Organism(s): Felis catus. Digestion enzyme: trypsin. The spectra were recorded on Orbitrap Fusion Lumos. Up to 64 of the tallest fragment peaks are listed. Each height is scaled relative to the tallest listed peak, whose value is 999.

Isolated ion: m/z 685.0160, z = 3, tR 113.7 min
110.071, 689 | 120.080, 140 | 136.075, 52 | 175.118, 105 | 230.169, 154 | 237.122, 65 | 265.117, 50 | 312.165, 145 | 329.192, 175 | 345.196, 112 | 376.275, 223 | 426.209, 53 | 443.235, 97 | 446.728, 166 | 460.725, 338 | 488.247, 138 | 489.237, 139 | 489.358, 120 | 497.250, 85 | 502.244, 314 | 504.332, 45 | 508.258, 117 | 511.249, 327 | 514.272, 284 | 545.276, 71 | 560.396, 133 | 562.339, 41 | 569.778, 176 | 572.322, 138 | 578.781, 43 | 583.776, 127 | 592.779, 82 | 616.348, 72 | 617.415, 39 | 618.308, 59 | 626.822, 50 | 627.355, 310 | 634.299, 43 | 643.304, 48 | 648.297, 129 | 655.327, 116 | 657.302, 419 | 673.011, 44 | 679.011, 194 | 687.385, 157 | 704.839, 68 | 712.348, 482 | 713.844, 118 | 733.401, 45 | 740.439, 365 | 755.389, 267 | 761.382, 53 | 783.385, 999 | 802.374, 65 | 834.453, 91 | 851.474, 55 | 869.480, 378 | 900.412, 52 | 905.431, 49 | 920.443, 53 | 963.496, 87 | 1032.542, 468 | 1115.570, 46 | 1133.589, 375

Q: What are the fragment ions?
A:
ion	m/z
y1	175.118
y3	329.192
y4	443.235
y5	514.272
y6	627.355
y7	740.439
y8	869.480
y9	1032.542
y10	1133.589
b1	345.196
b2	508.258
b3	655.327
b4	712.348
b5	783.385
b6	920.443
b6(2+)	460.725
b7(2+)	511.249
b8(2+)	592.779
b9(2+)	657.302
b10(2+)	713.844
y3-NH3	312.165
y4-NH3	426.209
y5-NH3	497.250
y8-H2O	851.474
y10-H2O	1115.570
y11-H2O(2+)	626.822
b7-H2O(2+)	502.244
b8-H2O(2+)	583.776
b9-H2O(2+)	648.297
b10-H2O(2+)	704.839
b11-H2O(2+)	761.382
a5	755.389
precursor-H2O(3+)	679.011
TY-CO internal	237.122
TY internal	265.117
H immonium	110.071
F immonium	120.080
Y immonium	136.075
tag ion	230.169

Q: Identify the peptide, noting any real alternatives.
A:
* [TMT6plex]-DYFGAHTYELLANPGR (prob. 0.99)

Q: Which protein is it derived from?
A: 6-phosphogluconate dehydrogenase, decarboxylating (PGD, A0ABI8A0Y7), residues 448 to 463.